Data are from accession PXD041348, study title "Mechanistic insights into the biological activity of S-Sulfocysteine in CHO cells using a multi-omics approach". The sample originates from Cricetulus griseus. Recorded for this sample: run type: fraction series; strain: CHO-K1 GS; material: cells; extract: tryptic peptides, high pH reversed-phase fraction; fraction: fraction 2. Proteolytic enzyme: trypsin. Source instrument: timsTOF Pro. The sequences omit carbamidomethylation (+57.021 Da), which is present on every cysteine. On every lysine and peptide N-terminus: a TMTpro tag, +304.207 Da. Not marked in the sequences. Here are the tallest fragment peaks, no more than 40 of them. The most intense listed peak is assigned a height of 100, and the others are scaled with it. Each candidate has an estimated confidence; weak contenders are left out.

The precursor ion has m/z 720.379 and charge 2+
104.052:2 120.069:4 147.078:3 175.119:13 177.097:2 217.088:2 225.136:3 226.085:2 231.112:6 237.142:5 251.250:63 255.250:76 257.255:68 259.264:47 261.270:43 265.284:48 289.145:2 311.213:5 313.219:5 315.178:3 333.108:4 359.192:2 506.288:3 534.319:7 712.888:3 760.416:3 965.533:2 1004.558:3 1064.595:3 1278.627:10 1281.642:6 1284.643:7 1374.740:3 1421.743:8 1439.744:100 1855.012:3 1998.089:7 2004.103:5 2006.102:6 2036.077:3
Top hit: TQPESSSMLR (prob. 90%)
Molecular formula: C53[13C]7H103N15[15N]2O21S
Theoretical neutral mass: 1438.7411 Da
Intensity explained: 21%
Bond coverage: 3 of 9
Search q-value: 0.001
From protein: Alpha-1,6-mannosylglycoprotein 6-beta-N-acetylglucosaminyltransferase A (MGAT5, P97259)
Organism: Cricetulus griseus
Precursor neutral mass: 1438.743 Da
Order not shown by the fragments: T1-Q2, P3-E4, S5-L9
Explained peaks: imm M (104.05), y1 (175.12), b2 (534.32), b4 (760.42), prec (1439.74)